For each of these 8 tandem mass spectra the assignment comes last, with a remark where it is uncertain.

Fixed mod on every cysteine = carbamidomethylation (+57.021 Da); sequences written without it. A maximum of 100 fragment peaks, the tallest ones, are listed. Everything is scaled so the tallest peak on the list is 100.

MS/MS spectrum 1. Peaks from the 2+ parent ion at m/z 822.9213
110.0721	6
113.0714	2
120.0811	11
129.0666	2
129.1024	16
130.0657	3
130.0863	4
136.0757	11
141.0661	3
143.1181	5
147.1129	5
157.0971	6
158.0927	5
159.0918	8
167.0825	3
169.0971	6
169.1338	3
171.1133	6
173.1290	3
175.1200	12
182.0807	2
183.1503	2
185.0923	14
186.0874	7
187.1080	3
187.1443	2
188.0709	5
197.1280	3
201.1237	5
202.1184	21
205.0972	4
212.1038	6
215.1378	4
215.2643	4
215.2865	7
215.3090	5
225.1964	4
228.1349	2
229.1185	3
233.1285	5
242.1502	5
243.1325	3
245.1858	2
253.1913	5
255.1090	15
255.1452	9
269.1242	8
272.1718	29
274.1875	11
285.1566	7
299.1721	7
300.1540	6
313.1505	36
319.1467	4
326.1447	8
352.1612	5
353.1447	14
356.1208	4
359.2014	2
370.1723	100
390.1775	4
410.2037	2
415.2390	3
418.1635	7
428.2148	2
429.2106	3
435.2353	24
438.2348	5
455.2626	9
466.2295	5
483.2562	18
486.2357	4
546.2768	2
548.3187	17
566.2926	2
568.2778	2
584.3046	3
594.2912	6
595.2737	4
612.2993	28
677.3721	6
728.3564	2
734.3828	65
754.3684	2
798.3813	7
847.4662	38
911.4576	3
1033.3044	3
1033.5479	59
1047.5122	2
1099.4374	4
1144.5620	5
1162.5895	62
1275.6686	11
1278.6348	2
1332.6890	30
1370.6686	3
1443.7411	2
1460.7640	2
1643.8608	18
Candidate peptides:
1. (+26.02)-TGQGLEWIGEIYPR (likely)
Precursor neutral mass: 1643.828 Da
Interpreted peaks: b4 (370.1723), y6 (734.3828), y9 (1162.5895), y8 (1033.5479), y7 (847.4662), b3 (313.1505), y11 (1332.6890), y2 (272.1718), b6 (612.2993), y3 (435.2353), b5 (483.2562), y4 (548.3187), b4-NH3 (353.1447), b2 (185.0923), y1 (175.1200), y10 (1275.6686), imm Y (136.0757), a5 (455.2626), y2-NH3 (255.1452), imm W (159.0918), a3 (285.1566), GQ internal (186.0874), b7 (798.3813), QGL internal (299.1721), GL internal (171.1133), GLE internal (300.1540), b6-H2O (594.2912), a2 (157.0971), y1-NH3 (158.0927), GL-CO internal (143.1181), b5-NH3 (466.2295), b4-H2O (352.1612), GLEW internal (486.2357), b6-NH3 (595.2737), LE-CO internal (215.1378), b8 (911.4576), LEW internal (429.2106), LE internal (243.1325), b2-H2O (167.0825), a6 (584.3046), y12 (1460.7640), QGLE internal (428.2148)

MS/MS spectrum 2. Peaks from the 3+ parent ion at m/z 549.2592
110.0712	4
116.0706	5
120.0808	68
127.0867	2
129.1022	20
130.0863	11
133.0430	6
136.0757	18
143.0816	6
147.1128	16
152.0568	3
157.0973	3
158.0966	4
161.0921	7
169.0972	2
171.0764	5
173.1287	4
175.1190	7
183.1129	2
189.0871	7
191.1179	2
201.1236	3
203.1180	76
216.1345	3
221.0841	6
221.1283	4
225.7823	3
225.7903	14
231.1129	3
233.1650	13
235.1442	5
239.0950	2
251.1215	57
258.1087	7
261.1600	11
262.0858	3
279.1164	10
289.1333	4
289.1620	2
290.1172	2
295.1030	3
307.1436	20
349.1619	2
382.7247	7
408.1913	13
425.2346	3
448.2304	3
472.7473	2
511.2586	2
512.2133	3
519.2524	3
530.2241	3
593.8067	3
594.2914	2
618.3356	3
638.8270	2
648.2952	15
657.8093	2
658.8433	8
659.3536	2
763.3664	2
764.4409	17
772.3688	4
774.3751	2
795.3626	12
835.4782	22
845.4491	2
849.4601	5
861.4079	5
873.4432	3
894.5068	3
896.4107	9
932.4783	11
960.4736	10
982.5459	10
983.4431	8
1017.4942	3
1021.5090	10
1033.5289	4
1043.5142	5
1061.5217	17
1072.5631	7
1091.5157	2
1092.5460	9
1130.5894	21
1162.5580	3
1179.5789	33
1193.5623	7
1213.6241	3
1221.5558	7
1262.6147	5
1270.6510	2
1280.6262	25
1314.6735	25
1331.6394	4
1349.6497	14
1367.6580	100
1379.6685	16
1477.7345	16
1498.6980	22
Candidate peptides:
1. FMSTSAGDRVSVTCK (likely)
Precursor neutral mass: 1644.756 Da
Interpreted peaks: y13 (1367.6580), imm F (120.0808), a2 (251.1215), y11 (1179.5789), y12 (1280.6262), y14 (1498.6980), y2 (307.1436), y1-H2O (129.1022), y1 (147.1128), y13-H2O (1349.6497), y3 (408.1913), y1-NH3 (130.0863), y9 (1021.5090), b2 (279.1164), y10 (1092.5460), b12-NH3 (1221.5558), ST-CO internal (161.0921), ST internal (189.0871), imm C(cam) (133.0430), y12-H2O (1262.6147), y7 (849.4601), ST-H2O internal (171.0764), VT-CO internal (173.1287), y5-NH3++ (289.1333), VT internal (201.1236), TC internal (262.0858), y7++ (425.2346), y11-NH3 (1162.5580), y9++ (511.2586), VT-H2O internal (183.1129), y5 (594.2914), y2-NH3 (290.1172)

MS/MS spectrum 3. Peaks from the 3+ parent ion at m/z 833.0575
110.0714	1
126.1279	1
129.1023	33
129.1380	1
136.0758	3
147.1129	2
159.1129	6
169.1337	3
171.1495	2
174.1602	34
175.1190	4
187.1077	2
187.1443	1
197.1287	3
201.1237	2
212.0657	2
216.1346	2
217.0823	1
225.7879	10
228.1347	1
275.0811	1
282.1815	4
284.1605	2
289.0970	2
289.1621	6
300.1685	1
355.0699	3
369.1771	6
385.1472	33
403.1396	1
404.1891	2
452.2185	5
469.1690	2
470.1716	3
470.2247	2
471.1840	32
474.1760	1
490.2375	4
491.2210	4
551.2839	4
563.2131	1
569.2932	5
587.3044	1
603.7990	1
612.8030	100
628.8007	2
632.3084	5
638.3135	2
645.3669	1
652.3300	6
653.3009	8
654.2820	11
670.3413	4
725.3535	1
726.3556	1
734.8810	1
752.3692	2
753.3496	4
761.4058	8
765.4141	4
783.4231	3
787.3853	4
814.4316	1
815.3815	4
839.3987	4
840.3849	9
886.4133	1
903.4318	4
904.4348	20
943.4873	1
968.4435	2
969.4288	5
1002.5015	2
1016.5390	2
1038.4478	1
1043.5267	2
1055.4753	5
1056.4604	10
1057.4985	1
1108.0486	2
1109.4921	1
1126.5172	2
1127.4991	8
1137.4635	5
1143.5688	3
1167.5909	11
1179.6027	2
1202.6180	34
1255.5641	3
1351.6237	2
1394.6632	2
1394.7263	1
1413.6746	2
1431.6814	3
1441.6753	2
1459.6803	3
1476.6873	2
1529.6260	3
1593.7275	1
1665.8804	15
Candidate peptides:
1. SVPVGDTVTINCQASQSVYSN(+0.98)NR (probable)
Calculated mass: 2496.1551 Da
Precursor neutral mass: 2496.151 Da
Interpreted peaks: y5 (654.2820), y7 (840.3849), a2 (159.1129), y2 (289.1621), y9 (1055.4753), y1 (175.1190), y4 (491.2210), y6 (753.3496), imm Y (136.0758), b2 (187.1077), y8 (968.4435), b7-H2O (638.3135), b3 (284.1605), y10 (1126.5172), y3 (404.1891), y9-NH3 (1038.4478), y10-NH3 (1109.4921)

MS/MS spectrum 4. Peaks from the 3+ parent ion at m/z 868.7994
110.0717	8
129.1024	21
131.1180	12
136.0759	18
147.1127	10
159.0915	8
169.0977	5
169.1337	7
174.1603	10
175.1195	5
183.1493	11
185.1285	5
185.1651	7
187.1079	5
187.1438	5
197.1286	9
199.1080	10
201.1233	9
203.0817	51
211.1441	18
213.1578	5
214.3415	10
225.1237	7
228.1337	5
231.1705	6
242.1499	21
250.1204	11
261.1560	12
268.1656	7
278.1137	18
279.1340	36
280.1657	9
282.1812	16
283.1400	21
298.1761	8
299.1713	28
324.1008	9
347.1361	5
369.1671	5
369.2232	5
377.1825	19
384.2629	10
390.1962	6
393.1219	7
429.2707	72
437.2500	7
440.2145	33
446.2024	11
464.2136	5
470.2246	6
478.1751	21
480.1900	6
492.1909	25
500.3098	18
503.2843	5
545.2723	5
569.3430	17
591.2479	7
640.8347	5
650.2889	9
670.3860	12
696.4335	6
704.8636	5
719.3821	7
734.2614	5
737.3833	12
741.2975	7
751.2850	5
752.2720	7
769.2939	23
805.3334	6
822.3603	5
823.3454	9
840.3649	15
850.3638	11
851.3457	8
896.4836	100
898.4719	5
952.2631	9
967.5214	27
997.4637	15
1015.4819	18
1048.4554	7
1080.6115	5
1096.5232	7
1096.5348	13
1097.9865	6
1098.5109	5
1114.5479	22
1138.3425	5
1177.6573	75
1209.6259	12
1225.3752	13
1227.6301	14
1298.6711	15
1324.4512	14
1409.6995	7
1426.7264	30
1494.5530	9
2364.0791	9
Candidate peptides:
1. QTLTDRGQDVLAQPLAPETPPSLR via the M+1 peak (likely)
2. QLTTDRGQDVLAQPLAPETPPSLR via the M+1 peak (unlikely)
Precursor neutral mass: 2603.376 Da (M+1 peak)
Interpreted peaks under the best match: y8 (896.4836), y11 (1177.6573), b13 (1426.7264), y9 (967.5214), b10 (1114.5479), b9 (1015.4819), y5 (569.3430), PLA internal (282.1812), b12 (1298.6711), b9-H2O (997.4637), b11 (1227.6301), b10-H2O (1096.5348), y6 (670.3860), b11-H2O (1209.6259), PSL-H2O internal (280.1657), PSL internal (298.1761), b13-NH3 (1409.6995), y4-NH3++ (228.1337), y10 (1080.6115), b12-H2O++ (640.8347), y1 (175.1195), b13-H2O++ (704.8636)

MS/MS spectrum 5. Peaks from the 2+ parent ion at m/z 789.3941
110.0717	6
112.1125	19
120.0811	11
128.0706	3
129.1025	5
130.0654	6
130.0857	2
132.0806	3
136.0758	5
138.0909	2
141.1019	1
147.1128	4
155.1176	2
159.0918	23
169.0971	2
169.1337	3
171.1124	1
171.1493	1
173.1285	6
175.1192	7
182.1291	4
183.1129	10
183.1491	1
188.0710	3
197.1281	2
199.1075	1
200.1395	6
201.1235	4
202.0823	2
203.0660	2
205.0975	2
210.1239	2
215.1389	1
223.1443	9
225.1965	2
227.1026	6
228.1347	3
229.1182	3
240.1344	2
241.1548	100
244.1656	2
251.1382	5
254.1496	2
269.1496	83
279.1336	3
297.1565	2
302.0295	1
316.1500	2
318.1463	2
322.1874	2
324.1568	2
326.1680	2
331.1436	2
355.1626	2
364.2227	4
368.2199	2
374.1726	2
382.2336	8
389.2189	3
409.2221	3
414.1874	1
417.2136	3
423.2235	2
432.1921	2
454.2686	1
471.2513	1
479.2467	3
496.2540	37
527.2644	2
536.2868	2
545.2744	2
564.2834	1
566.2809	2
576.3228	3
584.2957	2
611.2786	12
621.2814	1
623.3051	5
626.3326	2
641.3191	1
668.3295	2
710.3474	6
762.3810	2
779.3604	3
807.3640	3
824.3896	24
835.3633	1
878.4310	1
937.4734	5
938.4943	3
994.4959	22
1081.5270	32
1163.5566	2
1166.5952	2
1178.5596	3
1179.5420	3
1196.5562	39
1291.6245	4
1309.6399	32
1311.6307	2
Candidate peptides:
1. (+26.02)-ELLDSGINVDSSFR (likely)
Precursor neutral mass: 1576.774 Da
Interpreted peaks: a2 (241.1548), b2 (269.1496), y11 (1196.5562), y4 (496.2540), y10 (1081.5270), y12 (1309.6399), y7 (824.3896), y9 (994.4959), y5 (611.2786), imm F (120.0811), b3 (382.2336), y1 (175.1192), y6 (710.3474), IN-CO internal (200.1395), b6-H2O (623.3051), b2-H2O (251.1382), y8 (937.4734), b3-H2O (364.2227), y12-H2O (1291.6245), LD-CO internal (201.1235), y3 (409.2221), a1 (128.0706), LD internal (229.1182), IN internal (228.1347), b4-H2O (479.2467), y7-NH3 (807.3640), LDS internal (316.1500), y2 (322.1874), b5 (584.2957), b5-H2O (566.2809), DS internal (203.0660), b6 (641.3191), GI internal (171.1124)

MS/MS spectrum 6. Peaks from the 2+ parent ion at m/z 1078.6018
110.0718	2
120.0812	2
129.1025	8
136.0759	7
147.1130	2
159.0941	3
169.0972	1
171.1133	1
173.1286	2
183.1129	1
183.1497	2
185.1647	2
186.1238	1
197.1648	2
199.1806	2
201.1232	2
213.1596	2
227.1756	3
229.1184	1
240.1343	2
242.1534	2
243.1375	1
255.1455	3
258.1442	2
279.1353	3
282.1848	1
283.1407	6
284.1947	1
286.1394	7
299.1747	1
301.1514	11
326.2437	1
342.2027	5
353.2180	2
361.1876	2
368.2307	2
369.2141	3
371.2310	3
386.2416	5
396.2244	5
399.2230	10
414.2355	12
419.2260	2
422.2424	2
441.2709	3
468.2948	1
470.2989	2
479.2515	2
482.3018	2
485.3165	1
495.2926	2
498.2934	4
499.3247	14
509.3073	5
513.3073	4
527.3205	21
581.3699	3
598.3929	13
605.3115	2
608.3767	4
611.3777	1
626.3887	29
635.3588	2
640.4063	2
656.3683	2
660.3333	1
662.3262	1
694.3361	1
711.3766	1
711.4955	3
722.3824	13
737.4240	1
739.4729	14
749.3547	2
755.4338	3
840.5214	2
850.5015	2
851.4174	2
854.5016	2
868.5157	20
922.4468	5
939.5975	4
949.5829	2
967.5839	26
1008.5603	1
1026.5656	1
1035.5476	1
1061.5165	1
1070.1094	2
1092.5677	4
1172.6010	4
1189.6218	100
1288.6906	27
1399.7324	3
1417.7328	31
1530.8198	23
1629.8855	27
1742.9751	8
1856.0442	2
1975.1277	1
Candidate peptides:
1. KGDLLVLEVPGLAESRPSLY (confident)
Calculated mass: 2155.1889 Da
Source protein: RNA helicase Mov10l1 (Mov10l1, Q99MV5)
Precursor neutral mass: 2155.189 Da
Interpreted peaks: y11 (1189.6218), y13 (1417.7328), b6 (626.3887), y15 (1629.8855), y12 (1288.6906), b9 (967.5839), y14 (1530.8198), b5 (527.3205), b8 (868.5157), a5 (499.3247), b7 (739.4729), a6 (598.3929), y6 (722.3824), b4 (414.2355), b3 (301.1514), GDLL internal (399.2230), y16 (1742.9751), imm Y (136.0759), GDL internal (286.1394), b3-H2O (283.1407), a4 (386.2416), b4-H2O (396.2244), DLL internal (342.2027), b5-H2O (509.3073), y10 (1092.5677), b6-H2O (608.3767), y11-NH3 (1172.6010), y13-H2O (1399.7324), LL internal (227.1756), DLLV internal (441.2709), y17 (1856.0442), y4 (479.2515), SL internal (201.1232), SL-CO internal (173.1286), LV internal (213.1596), a8 (840.5214), b8-H2O (850.5015), LL-CO internal (199.1806), LV-CO internal (185.1647), DL internal (229.1184), y9 (1035.5476), GL internal (171.1133), b19 (1975.1277), b2-NH3 (169.0972), b2 (186.1238), LLV internal (326.2437), SL-H2O internal (183.1129)

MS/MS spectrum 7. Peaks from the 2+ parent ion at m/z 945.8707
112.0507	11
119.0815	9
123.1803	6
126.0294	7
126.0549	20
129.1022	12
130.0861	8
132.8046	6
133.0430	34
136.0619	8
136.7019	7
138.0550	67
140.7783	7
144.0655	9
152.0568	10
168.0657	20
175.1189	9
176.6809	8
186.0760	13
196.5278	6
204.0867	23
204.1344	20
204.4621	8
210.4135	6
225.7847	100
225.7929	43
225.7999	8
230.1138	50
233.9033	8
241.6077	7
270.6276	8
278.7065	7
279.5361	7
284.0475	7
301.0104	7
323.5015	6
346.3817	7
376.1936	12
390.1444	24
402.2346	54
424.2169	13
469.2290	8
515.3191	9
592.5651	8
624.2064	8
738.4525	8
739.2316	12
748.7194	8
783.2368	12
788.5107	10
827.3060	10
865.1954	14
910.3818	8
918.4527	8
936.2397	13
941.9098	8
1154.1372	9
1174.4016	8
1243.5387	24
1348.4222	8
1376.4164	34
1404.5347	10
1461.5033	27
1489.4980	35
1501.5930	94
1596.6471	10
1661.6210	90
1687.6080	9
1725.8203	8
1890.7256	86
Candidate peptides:
1. TQCPDDSTCCELPTGK, carrying a sodium ion in place of a proton (+21.982 Da) at an undetermined site (probable)
Source protein: Progranulin (Grn, P28798)
Precursor neutral mass: 1889.727 Da
Interpreted peaks: y13 (1501.5930), y14 (1661.6210), p (1890.7256), y4 (402.2346), b2 (230.1138), b12 (1489.4980), b11 (1376.4164), imm C(cam) (133.0430), a12 (1461.5033), b3 (390.1444), y2 (204.1344), y1-H2O (129.1022), b6 (739.2316), y12 (1404.5347), y5 (515.3191), b14 (1687.6080), y1-NH3 (130.0861), a11 (1348.4222), b5 (624.2064)

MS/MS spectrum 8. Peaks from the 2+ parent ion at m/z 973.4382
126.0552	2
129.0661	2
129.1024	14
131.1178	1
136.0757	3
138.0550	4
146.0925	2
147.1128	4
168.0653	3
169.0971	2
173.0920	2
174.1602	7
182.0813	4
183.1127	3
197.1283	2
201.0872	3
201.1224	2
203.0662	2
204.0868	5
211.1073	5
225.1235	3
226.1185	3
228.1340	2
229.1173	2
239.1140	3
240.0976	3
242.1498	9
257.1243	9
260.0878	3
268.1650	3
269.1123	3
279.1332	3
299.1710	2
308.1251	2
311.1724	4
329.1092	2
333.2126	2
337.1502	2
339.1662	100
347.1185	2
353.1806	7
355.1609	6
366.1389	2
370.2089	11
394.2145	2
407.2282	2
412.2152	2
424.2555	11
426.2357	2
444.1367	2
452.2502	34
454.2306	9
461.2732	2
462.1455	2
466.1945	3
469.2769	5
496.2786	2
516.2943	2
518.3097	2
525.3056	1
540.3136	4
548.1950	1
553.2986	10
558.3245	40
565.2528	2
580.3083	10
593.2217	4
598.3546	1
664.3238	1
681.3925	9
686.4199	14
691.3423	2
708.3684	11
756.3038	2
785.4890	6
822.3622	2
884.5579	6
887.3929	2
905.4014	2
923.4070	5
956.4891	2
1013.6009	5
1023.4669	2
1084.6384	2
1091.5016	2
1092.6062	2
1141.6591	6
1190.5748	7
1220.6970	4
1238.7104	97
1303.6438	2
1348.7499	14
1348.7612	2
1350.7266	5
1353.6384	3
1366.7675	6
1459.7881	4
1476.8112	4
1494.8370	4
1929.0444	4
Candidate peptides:
1. AEDNYKTTPAVLDSDGSY (probable)
Calculated mass: 1944.8589 Da
Precursor neutral mass: 1944.862 Da
Interpreted peaks: b11 (1190.5748), b8 (923.4070), y1 (182.0813), b5 (593.2217), imm Y (136.0757), y2 (269.1123), y13 (1353.6384), b2 (201.0872), y10 (1023.4669), b10 (1091.5016), a2 (173.0920), y7 (756.3038), b12 (1303.6438), y3-H2O (308.1251), b8-H2O (905.4014), b7 (822.3622)

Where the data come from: Source organism: Mus musculus. Proteolysis: trypsin. What were the spectra measured on? Q Exactive. Charge deconvolution was applied to those fragments whose charge was readable.